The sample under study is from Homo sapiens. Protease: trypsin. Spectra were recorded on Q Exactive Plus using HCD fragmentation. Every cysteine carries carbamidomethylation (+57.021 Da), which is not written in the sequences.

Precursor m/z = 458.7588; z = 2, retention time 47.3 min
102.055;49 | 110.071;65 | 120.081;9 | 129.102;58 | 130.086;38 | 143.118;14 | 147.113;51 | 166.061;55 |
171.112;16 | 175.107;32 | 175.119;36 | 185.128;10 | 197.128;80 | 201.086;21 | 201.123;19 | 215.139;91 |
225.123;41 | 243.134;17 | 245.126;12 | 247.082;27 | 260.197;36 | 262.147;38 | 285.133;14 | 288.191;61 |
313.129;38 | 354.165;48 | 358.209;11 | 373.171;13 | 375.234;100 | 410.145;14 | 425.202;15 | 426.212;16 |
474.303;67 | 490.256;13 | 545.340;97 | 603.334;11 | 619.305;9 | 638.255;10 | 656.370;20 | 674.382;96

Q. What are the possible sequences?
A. ELEAVLSR (very high)

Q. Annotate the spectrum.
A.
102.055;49 a1 | 110.071;65 ? | 120.081;9 ? | 129.102;58 ? | 130.086;38 ? | 143.118;14 internal AV-CO | 147.113;51 ? | 166.061;55 ? |
171.112;16 internal AV | 175.107;32 ? | 175.119;36 y1 | 185.128;10 ? | 197.128;80 ? | 201.086;21 internal EA | 201.123;19 internal LS | 215.139;91 a2 |
225.123;41 b2-H2O | 243.134;17 b2 | 245.126;12 y2-NH3 | 247.082;27 ? | 260.197;36 ? | 262.147;38 ? | 285.133;14 ? | 288.191;61 ? |
313.129;38 ? | 354.165;48 b3-H2O | 358.209;11 y3-NH3 | 373.171;13 ? | 375.234;100 y3 | 410.145;14 ? | 425.202;15 b4-H2O | 426.212;16 ? |
474.303;67 y4 | 490.256;13 ? | 545.340;97 y5 | 603.334;11 ? | 619.305;9 ? | 638.255;10 ? | 656.370;20 y6-H2O | 674.382;96 y6

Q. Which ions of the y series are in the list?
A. y1, y3, y4, y5 and y6.